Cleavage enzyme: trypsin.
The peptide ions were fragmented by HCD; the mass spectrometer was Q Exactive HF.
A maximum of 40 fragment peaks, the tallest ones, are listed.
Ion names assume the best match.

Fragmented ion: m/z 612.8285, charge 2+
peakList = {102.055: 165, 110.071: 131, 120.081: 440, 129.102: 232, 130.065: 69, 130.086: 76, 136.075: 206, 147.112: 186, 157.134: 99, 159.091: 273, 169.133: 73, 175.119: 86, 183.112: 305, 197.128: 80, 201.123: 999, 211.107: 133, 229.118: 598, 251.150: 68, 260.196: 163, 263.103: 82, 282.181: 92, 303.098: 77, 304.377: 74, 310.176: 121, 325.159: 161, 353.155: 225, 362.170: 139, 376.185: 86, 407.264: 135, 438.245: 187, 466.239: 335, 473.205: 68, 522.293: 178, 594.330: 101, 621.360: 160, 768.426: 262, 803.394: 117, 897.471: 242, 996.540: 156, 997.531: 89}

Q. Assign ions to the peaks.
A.
| m/z | ion |
|---|---|
| 102.055 | a1 |
| 120.081 | F immonium |
| 129.102 | y1-H2O |
| 130.086 | y1-NH3 |
| 147.112 | y1 |
| 201.123 | a2 |
| 211.107 | b2-H2O |
| 229.118 | b2 |
| 260.196 | y2 |
| 263.103 | internal-DF |
| 310.176 | b3-H2O |
| 362.170 | internal-FVD |
| 376.185 | internal-VEF |
| 407.264 | y3 |
| 522.293 | y4 |
| 621.360 | y5 |
| 768.426 | y6 |
| 897.471 | y7 |
| 996.540 | y8 |

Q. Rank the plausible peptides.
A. EVVEFVDFLK
Chance of being right: 0.99

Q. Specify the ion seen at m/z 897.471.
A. The ion y7 accounts for m/z 897.471: the last 7 residues (EFVDFLK), charge 1+.

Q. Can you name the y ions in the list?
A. y1, y2, y3, y4, y5, y6, y7 and y8.

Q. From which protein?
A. AAA+ ATPase domain-containing protein (PCOR1329_LOCUS22115, A0ABN9RMN8, Prorocentrum cordatum), residues 310 to 319.